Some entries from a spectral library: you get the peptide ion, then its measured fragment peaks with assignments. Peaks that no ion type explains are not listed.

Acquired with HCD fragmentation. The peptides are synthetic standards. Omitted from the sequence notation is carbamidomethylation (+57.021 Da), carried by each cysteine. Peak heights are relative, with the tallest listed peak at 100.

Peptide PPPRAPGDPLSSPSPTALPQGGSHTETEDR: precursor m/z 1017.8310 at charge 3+
mz=175.119 abundance=10 annotation=y1
mz=290.147 abundance=5 annotation=y2
mz=383.229 abundance=4 annotation=internal PTAL
mz=520.234 abundance=5 annotation=y4
mz=544.733 abundance=6 annotation=y10++
mz=567.315 abundance=6 annotation=internal PSPTAL
mz=577.800 abundance=4 annotation=b12-H2O++
mz=586.805 abundance=5 annotation=b12++
mz=648.283 abundance=4 annotation=y12-H2O++
mz=649.281 abundance=5 annotation=y5
mz=657.289 abundance=68 annotation=y12++
mz=678.849 abundance=12 annotation=b14++
mz=713.829 abundance=8 annotation=y13++
mz=750.331 abundance=6 annotation=y6
mz=768.898 abundance=4 annotation=b16-H2O++
mz=777.897 abundance=8 annotation=b16++
mz=788.406 abundance=75 annotation=b8
mz=804.415 abundance=8 annotation=b17-H2O++
mz=813.421 abundance=28 annotation=b17++
mz=848.402 abundance=16 annotation=y16++
mz=861.458 abundance=4 annotation=b18-NH3++
mz=869.960 abundance=48 annotation=b18++
mz=887.380 abundance=5 annotation=y7
mz=940.441 abundance=13 annotation=y18++
mz=983.961 abundance=6 annotation=y19++
mz=985.478 abundance=9 annotation=y29+++
mz=998.536 abundance=6 annotation=b10
mz=1011.830 abundance=13 annotation=precursor-H2O+++
mz=1012.161 abundance=27 annotation=precursor-NH3+++
mz=1031.433 abundance=4 annotation=y9
mz=1067.559 abundance=4 annotation=b11-H2O
mz=1085.583 abundance=4 annotation=b11
mz=1088.460 abundance=12 annotation=y10
mz=1123.540 abundance=4 annotation=y22-H2O++
mz=1132.548 abundance=38 annotation=y22++
mz=1154.596 abundance=10 annotation=b12-H2O
mz=1172.601 abundance=8 annotation=b12
mz=1216.517 abundance=5 annotation=y11
mz=1296.565 abundance=4 annotation=y12-NH3
mz=1313.572 abundance=100 annotation=y12
mz=1338.684 abundance=6 annotation=b14-H2O
mz=1356.674 abundance=6 annotation=b14
mz=1426.660 abundance=8 annotation=y13
mz=1430.180 abundance=4 annotation=b29-H2O++
mz=1439.200 abundance=4 annotation=b29++
mz=1695.785 abundance=5 annotation=y16
mz=1738.925 abundance=10 annotation=b18
Reliability: 0.99

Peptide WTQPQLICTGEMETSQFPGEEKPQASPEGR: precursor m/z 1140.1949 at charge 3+
mz=101.070 abundance=15 annotation=imm. Q
mz=159.091 abundance=16 annotation=imm. W
mz=226.118 abundance=11 annotation=internal QP
mz=232.139 abundance=5 annotation=y2
mz=270.122 abundance=8 annotation=b2-H2O
mz=288.134 abundance=5 annotation=b2
mz=339.202 abundance=11 annotation=internal PQL
mz=398.183 abundance=28 annotation=b3-H2O
mz=416.191 abundance=12 annotation=b3
mz=452.287 abundance=5 annotation=internal PQLI
mz=458.236 abundance=10 annotation=y4
mz=485.268 abundance=6 annotation=y9++
mz=541.259 abundance=5 annotation=y10-NH3++
mz=545.265 abundance=6 annotation=y5
mz=616.299 abundance=5 annotation=y6
mz=691.339 abundance=26 annotation=y13++
mz=737.362 abundance=5 annotation=b6-NH3
mz=754.394 abundance=7 annotation=b6
mz=764.878 abundance=10 annotation=y14++
mz=828.901 abundance=5 annotation=y15++
mz=841.418 abundance=31 annotation=y8
mz=867.468 abundance=9 annotation=b7
mz=922.926 abundance=8 annotation=y17++
mz=969.495 abundance=7 annotation=y9
mz=1001.798 abundance=48 annotation=y27+++
mz=1044.480 abundance=7 annotation=y19-NH3++
mz=1052.991 abundance=6 annotation=y19++
mz=1098.552 abundance=6 annotation=y10
mz=1134.201 abundance=11 annotation=precursor-H2O+++
mz=1196.544 abundance=16 annotation=y22++
mz=1268.044 abundance=8 annotation=y23-NH3++
mz=1276.554 abundance=54 annotation=y23++
mz=1333.093 abundance=29 annotation=y24++
mz=1381.681 abundance=28 annotation=y13
mz=1389.643 abundance=11 annotation=y25++
mz=1493.705 abundance=6 annotation=y27-NH3++
mz=1502.195 abundance=100 annotation=y27++
Reliability: 0.99

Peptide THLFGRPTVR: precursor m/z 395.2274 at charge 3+
mz=110.071 abundance=2 annotation=imm. H
mz=175.119 abundance=3 annotation=y1
mz=211.119 abundance=3 annotation=a2
mz=221.103 abundance=2 annotation=b2-H2O
mz=239.114 abundance=22 annotation=b2
mz=251.150 abundance=1 annotation=internal HL
mz=343.209 abundance=3 annotation=y6++
mz=352.198 abundance=4 annotation=b3
mz=356.698 abundance=2 annotation=b6++
mz=361.546 abundance=40 annotation=y9+++
mz=389.225 abundance=5 annotation=precursor-H2O+++
mz=416.743 abundance=24 annotation=y7++
mz=464.773 abundance=1 annotation=y8-NH3++
mz=472.288 abundance=5 annotation=y4
mz=473.285 abundance=100 annotation=y8++
mz=541.815 abundance=4 annotation=y9++
mz=668.384 abundance=1 annotation=y6-NH3
Reliability: 0.99